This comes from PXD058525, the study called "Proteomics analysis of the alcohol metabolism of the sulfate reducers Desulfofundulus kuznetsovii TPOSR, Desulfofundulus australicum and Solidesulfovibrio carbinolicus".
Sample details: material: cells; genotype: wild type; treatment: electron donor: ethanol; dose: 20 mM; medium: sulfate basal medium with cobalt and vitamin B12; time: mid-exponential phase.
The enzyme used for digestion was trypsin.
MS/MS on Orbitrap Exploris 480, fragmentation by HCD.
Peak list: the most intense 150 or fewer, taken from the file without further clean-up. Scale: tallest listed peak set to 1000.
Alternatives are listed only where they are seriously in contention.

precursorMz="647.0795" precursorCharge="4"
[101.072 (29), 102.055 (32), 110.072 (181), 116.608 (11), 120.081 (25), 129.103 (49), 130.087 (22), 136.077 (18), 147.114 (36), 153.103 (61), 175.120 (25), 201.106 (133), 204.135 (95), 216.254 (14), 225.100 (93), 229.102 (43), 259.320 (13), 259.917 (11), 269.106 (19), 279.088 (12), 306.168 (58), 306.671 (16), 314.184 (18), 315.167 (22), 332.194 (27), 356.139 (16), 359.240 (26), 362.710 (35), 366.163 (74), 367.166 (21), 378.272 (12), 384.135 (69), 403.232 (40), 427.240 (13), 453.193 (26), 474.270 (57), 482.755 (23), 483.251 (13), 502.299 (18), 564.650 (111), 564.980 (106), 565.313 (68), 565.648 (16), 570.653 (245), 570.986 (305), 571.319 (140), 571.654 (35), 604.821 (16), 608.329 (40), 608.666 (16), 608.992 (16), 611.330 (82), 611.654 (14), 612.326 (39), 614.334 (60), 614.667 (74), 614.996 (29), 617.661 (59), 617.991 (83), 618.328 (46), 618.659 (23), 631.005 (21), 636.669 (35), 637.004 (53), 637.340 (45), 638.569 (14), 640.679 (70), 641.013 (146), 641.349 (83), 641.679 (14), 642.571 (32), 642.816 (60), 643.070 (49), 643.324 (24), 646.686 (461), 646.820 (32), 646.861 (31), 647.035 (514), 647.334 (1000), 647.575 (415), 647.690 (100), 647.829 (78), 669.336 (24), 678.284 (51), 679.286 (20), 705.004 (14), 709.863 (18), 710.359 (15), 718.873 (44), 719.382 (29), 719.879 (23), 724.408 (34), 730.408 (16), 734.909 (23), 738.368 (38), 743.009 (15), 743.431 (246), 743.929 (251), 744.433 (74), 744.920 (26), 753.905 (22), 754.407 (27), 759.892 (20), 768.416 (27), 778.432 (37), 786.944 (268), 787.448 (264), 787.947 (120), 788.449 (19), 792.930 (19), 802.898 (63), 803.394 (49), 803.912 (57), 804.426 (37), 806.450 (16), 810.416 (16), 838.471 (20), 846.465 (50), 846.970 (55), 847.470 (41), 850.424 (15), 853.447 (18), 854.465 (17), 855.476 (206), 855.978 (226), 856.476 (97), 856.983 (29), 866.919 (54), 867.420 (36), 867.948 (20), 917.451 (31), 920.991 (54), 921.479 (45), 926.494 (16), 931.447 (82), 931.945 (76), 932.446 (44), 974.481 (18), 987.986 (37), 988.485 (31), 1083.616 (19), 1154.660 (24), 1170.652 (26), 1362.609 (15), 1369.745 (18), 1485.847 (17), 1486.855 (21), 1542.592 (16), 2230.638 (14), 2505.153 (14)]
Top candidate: GRDYADVTARIEAGEQELHDLAR (90%)
Modified residues: none
Chemical formula: C108H173N35O39
Calculated mass: 2584.2630 Da
Cleavages seen: 10 of 22
Observed mass: 2584.289 Da
Residues whose order the peaks leave open: G1-D6, V7-A13, L21-A22
Fragment annotation: y1 175.120, y3 359.240, y4 474.270, y5 611.330, y5++ 306.168, y6 724.408, y6++ 362.710, y7 853.447, y7++ 427.240, y17+++ 636.669, b6 678.284, b13++ 709.863, b14++ 738.368, b15++ 802.898, b16++ 866.919, b17++ 931.447, b18++ 987.986, b20+++ 743.009, y8-NH3++ 482.755, y14-NH3++ 810.416, parent-H2O++++ 642.571, parent-NH3++++ 642.816, imm. Q 101.072, imm. E 102.055, imm. H 110.072, imm. Y 136.077, y5++ isotope 306.671, y17+++ isotope 637.004, y17+++ 2nd isotope 637.340, parent-NH3++++ isotope 643.070, parent-NH3++++ 2nd isotope 643.324, b6 isotope 679.286, b13++ isotope 710.359, b15++ isotope 803.394, b16++ isotope 867.420, b17++ isotope 931.945, b17++ 2nd isotope 932.446, b18++ isotope 988.485